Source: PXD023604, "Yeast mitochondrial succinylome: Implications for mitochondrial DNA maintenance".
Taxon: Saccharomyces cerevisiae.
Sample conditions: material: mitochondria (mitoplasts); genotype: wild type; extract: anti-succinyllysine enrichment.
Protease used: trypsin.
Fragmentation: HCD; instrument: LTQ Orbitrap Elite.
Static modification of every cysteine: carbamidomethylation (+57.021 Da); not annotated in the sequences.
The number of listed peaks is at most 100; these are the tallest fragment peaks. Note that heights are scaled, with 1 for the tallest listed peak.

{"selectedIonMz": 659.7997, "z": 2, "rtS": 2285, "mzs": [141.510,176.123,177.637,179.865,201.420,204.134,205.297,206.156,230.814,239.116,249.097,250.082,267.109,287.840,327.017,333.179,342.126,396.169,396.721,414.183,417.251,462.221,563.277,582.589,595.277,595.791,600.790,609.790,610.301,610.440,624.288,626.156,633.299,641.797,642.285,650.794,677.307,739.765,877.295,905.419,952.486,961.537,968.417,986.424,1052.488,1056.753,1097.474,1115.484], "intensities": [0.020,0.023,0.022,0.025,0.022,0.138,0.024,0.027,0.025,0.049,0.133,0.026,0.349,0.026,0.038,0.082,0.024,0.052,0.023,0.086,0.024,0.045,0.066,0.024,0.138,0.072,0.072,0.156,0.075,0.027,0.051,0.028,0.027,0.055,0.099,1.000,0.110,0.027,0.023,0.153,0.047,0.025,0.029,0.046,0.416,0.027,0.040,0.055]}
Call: EHFK(+100.02)NTEEGK
Confidence: high, 99%
Mods: succinylation on K4
Elemental formula: C56H83N15O22
Precursor error: +0.9 ppm
Intensity explained: 75%
Bonds covered: 8 of 9
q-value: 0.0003
Source protein: Cytochrome b-c1 complex subunit 6, mitochondrial (QCR6, P00127)
Protein positions: 83-92
Taxon: Saccharomyces cerevisiae
Measured neutral mass: 1317.585 Da
Matched peaks: y2 204.134; a2 239.116; b2-H2O 249.097; b2 267.109; y3 333.179; b3-H2O 396.169; b3 414.183; y4 462.221; y5 563.277; y9²⁺ 595.277; b4-H2O 624.288; b4 642.285; prec-H2O²⁺ 650.794; y6 677.307; y7 905.419; b7-H2O 968.417; b7 986.424; y8 1052.488; b8-H2O 1097.474; b8 1115.484